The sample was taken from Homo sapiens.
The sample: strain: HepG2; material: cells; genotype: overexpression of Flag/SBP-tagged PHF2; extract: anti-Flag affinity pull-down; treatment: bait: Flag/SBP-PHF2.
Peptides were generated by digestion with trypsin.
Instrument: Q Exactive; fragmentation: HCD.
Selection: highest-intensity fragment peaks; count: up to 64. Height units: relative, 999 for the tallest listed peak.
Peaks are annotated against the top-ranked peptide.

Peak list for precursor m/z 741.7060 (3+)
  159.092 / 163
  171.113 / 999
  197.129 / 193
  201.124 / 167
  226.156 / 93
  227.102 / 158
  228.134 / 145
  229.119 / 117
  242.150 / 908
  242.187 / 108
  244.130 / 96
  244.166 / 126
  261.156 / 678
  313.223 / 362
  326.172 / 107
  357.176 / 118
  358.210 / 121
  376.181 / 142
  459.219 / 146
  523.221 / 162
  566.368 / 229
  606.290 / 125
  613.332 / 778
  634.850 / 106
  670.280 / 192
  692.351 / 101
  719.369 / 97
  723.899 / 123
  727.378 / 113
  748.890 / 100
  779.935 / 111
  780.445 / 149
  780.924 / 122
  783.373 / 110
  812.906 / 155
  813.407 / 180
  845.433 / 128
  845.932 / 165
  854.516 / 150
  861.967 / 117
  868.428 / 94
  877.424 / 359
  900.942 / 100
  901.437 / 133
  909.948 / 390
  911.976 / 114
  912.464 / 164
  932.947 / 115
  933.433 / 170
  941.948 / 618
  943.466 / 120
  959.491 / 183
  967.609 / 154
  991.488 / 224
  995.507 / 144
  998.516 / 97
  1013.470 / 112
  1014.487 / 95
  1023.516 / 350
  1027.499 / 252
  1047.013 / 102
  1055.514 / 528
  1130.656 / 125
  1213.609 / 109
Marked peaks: 261.156 y2+ | 376.181 y3+ | 523.221 y4+ | 670.280 y5+ | 783.373 y6+ | 1013.470 y8+ | 812.906 y13++ | 877.424 y14++ | 941.948 y15++ | 991.488 y16++ | 1055.514 y18++ | 171.113 b2+ | 242.150 b3+ | 244.130 y2-NH3+ | 459.219 y4-CH4SO+ | 606.290 y5-CH4SO+ | 719.369 y6-CH4SO+ | 845.433 y14-CH4SO++ | 868.428 y14-H2O++ | 909.948 y15-CH4SO++ | 932.947 y15-H2O++ | 933.433 y15-NH3++ | 1023.516 y18-CH4SO++ | 1047.013 y18-NH3++ | 201.124 internal VT | 228.134 internal LN | 229.119 internal VE | 357.176 internal ELN | 813.407 y13++ isotope | 845.932 y14-CH4SO++ isotope
Peptide call: IGAVEEELNRVTELFM(+15.99)DNK
ID confidence: confident
PTMs: oxidation on M16
Chemical formula: C95H155N25O34S
Calculated mass: 2222.0889 Da
Precursor error: +3.3 ppm
Share of listed intensity explained: 59%
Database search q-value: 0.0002
Measured neutral mass: 2222.096 Da
Order not fixed by the main ion series: E7-V11, T12-E13, N18-K19